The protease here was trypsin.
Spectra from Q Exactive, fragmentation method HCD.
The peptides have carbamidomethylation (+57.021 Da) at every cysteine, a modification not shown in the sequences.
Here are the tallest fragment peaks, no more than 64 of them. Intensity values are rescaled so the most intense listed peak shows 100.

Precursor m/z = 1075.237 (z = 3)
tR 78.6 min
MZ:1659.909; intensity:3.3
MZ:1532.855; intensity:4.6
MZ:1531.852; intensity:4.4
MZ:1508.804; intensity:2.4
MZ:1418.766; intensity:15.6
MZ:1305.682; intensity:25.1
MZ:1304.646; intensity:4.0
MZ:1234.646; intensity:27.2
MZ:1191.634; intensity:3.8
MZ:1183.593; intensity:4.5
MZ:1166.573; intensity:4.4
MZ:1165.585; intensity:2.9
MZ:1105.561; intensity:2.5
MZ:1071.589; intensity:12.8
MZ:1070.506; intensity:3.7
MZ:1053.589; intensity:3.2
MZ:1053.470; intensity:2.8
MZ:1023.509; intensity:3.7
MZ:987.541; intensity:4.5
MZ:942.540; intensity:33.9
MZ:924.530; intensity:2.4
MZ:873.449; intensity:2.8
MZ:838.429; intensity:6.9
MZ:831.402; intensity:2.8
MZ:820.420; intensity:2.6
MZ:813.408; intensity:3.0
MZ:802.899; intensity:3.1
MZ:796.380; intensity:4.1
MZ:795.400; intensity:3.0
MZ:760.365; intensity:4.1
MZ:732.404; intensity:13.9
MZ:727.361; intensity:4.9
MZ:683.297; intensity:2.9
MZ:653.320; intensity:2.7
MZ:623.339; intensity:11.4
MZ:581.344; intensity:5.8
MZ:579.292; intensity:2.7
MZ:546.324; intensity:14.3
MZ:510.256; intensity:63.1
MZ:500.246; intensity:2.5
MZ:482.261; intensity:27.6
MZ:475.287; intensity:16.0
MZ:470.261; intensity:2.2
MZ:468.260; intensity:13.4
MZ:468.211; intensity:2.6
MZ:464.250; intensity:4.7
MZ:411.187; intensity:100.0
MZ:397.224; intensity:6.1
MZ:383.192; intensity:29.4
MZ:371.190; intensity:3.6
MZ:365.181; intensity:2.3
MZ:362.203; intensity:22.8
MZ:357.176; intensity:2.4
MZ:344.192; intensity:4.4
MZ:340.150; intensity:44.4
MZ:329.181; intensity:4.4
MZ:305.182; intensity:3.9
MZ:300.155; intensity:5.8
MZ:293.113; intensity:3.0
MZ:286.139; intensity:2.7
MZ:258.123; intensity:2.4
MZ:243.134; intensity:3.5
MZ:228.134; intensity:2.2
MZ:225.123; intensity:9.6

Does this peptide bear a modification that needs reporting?
The answer is yes: cyclisation to pyroglutamate on the N-terminus.

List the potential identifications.
(pyro)-QLDAVINTQGVEALEGAIIAYEPIWAIGTGK
Reliability: almost certain, 99%
Close rivals: none in contention

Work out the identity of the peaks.
411.19: b4, 510.26: b5, 340.15: b3, 942.54: y9, 383.19: a4, 482.26: a5, 1234.65: y11, 1305.68: y12, 362.20: y4, 475.29: y5, 1418.77: y13, 546.32: y6, 732.40: y7, 468.26: int. PIWA, 1071.59: y10, 623.34: b6, 225.12: b2, 838.43: b8, 397.22: int. PIW, 300.16: int. LDA, 581.34: int. PIWAI, 1532.86: y14 isotope, 329.18: int. INT, 1531.85: y14, 344.19: y4-H2O, 1304.65: b13-H2O, 305.18: y3, 1023.51: b10, 371.19: int. ALEG, 243.13: int. LE, 1659.91: y16, 293.11: int. YE, 286.14: int. DAV, 820.42: b8-H2O, 1105.56: b11-NH3, 924.53: y9-H2O, 258.12: int. WA, 357.18: int. GVEA, 228.13: int. IN

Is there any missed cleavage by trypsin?
None.